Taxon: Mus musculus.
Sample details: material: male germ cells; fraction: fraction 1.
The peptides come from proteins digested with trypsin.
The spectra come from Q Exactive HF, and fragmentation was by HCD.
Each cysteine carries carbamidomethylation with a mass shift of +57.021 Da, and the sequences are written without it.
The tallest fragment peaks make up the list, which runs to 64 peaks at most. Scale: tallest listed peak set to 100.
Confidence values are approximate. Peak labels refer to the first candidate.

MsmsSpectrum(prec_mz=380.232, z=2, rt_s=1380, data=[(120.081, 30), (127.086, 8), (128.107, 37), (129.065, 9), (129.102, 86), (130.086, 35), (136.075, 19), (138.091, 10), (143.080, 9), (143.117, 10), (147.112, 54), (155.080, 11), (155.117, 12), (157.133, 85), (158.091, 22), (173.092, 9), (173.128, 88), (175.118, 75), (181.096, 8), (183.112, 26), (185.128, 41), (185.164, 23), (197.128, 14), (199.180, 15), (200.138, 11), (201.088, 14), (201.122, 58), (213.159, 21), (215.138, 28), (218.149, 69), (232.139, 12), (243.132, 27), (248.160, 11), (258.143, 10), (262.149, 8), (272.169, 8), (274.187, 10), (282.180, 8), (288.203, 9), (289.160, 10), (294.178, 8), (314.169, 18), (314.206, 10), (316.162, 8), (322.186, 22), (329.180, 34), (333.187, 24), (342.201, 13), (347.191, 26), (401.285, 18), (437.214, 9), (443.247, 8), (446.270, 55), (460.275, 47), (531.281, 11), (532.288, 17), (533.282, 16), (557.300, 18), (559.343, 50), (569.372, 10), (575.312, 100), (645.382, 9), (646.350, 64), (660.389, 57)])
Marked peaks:
147.112: y1 +K
218.149: y2 +A
347.191: y3 +E
460.275: y4 +L
559.343: y5 +V
660.389: y6 +T
201.122: b2 +VT
129.102: y1-H2O
130.086: y1-NH3
200.138: y2-H2O
329.180: y3-H2O
443.247: y4-NH3
322.186: y6-NH3(2+)
183.112: b2-H2O
282.180: b3-H2O
173.128: a2
314.169: int LEA
314.206: int TVL
342.201: int VLE
Top candidate: VTVLEAK
Est. probability: 99%
Modified residues: none
Chemical formula: C34H62N8O11
Explained intensity: 42%
Bonds covered: 6 of 6